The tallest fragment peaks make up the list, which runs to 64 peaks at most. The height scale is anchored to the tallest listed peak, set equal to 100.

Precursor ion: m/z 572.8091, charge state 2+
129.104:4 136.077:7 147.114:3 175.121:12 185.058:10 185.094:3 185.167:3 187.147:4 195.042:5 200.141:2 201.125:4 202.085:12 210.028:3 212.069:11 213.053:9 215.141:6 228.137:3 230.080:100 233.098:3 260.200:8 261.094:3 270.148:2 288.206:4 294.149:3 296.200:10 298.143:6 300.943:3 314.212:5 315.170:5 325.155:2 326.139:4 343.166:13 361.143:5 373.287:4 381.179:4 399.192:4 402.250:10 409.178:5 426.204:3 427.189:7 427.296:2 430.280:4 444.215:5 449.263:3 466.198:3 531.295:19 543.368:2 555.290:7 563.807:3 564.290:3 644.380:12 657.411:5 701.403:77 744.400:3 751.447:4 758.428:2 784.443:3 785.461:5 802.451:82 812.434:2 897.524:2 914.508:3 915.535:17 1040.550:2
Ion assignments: 175.121 = y1 +R | 288.206 = y2 +I | 402.250 = y3 +N | 531.295 = y4 +E | 644.380 = y5 +L | 701.403 = y6 +G | 802.451 = y7 +T | 915.535 = y8 +L | 230.080 = b2 +DN | 343.166 = b3 +L | 444.215 = b4 +T | 784.443 = y7-H2O | 897.524 = y8-H2O | 449.263 = y8-H2O++ | 212.069 = b2-H2O | 213.053 = b2-NH3 | 325.155 = b3-H2O | 326.139 = b3-NH3 | 426.204 = b4-H2O | 427.189 = b4-NH3 | 202.085 = a2 | 315.170 = a3 | 563.807 = precursor-H2O++ | 564.290 = precursor-NH3++ | 187.147 = int. LT-CO | 200.141 = int. NL-CO | 215.141 = int. LT | 228.137 = int. NL
Hits:
1. DNLTGLENIR - 0.99
Modifications: none; Error: +13.3 ppm; Share of listed intensity explained: 74%; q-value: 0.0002; Measured neutral mass: 1143.604 Da; Residues the ladder does not order: D1-N2

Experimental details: Sample conditions: material: bacterial cells; medium: meat simulation medium; time: exponential growth phase. Cleavage enzyme: trypsin. Which instrument and fragmentation? Q Exactive HF-X and HCD.